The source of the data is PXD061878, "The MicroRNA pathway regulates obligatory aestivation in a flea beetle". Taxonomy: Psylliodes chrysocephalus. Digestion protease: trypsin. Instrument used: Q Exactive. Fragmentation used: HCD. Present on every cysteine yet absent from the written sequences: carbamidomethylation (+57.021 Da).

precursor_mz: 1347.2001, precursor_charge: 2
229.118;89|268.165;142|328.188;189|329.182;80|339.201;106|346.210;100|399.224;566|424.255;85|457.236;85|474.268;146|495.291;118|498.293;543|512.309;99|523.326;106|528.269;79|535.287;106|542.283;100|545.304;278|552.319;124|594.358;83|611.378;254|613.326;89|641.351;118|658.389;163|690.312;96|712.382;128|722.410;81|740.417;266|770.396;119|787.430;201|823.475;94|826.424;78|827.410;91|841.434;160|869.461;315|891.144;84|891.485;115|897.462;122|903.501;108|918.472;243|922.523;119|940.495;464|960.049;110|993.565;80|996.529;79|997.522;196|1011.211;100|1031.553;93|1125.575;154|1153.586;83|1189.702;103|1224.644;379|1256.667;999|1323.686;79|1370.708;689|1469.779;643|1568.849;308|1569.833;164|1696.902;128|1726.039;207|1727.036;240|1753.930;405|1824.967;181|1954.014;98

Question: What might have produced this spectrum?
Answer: DLVAVLEEAGQVVNPQLMELAQQAK
Probability: 0.90
Also possible: none

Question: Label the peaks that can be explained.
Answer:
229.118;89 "b2"|268.165;142 "?"|328.188;189 "b3"|329.182;80 "y3-17"|339.201;106 "internal-PQL"|346.210;100 "y3"|399.224;566 "b4"|424.255;85 "?"|457.236;85 "y4-17"|474.268;146 "y4"|495.291;118 "?"|498.293;543 "b5"|512.309;99 "?"|523.326;106 "?"|528.269;79 "?"|535.287;106 "?"|542.283;100 "?"|545.304;278 "y5"|552.319;124 "?"|594.358;83 "?"|611.378;254 "b6"|613.326;89 "?"|641.351;118 "?"|658.389;163 "y6"|690.312;96 "?"|712.382;128 "?"|722.410;81 "b7-18"|740.417;266 "b7"|770.396;119 "?"|787.430;201 "y7"|823.475;94 "?"|826.424;78 "?"|827.410;91 "?"|841.434;160 "?"|869.461;315 "b8"|891.144;84 "?"|891.485;115 "?"|897.462;122 "?"|903.501;108 "?"|918.472;243 "y8"|922.523;119 "?"|940.495;464 "b9"|960.049;110 "?"|993.565;80 "?"|996.529;79 "?"|997.522;196 "b10"|1011.211;100 "?"|1031.553;93 "y9"|1125.575;154 "b11"|1153.586;83 "?"|1189.702;103 "?"|1224.644;379 "b12"|1256.667;999 "y11"|1323.686;79 "?"|1370.708;689 "y12"|1469.779;643 "y13"|1568.849;308 "y14"|1569.833;164 "?"|1696.902;128 "y15"|1726.039;207 "?"|1727.036;240 "?"|1753.930;405 "y16"|1824.967;181 "y17"|1954.014;98 "y18"

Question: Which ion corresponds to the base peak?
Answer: The peak at m/z 1256.667 is assigned to y11, which represents the last 11 residues (PQLMELAQQAK), charge 1+.

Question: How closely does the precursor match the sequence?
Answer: With a calculated m/z of 1347.2126, the error comes to -9.2 ppm.

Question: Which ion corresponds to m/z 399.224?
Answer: That peak, m/z 399.224, is b4: the first 4 residues (DLVA), charge 1+.